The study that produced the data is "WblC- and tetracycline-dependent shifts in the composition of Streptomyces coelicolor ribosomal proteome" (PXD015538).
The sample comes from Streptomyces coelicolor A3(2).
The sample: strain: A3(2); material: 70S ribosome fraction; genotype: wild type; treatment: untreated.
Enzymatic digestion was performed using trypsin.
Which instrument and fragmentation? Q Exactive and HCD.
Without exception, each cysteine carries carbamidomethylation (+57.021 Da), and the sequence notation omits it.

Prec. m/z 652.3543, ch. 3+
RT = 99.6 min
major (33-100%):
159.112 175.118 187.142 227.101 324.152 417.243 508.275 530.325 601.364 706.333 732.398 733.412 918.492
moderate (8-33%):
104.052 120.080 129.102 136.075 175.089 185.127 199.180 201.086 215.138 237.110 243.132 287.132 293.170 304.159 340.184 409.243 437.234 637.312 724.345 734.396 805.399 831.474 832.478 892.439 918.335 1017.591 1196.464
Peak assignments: y1 175.118; y2 304.159; y3 417.243; y4 530.325; y5 601.364; y6 732.398; y7 831.474; y8 918.492; b2 215.138; b4 409.243; y2-NH3 287.132; a2 187.142; IA internal 185.127; AE internal 201.086; PE internal 227.101; EI internal 243.132; PPE internal 324.152; PEI internal 340.184; LPPE internal 437.234; PPEIA internal 508.275; PPEIAE internal 637.312; M immonium 104.052; y7 isotope 832.478
Candidates: {"TLPPEIAESVSVMALIER": 0.99}
PTMs: none | Molecular formula: C86H147N21O28S | Monoisotopic mass: 1954.0445 Da | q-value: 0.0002 | Protein match: RNA polymerase principal sigma factor HrdB (hrdB, P18183) | Taxon: Streptomyces coelicolor | Residues the ladder does not order: T1-L2, E5-V10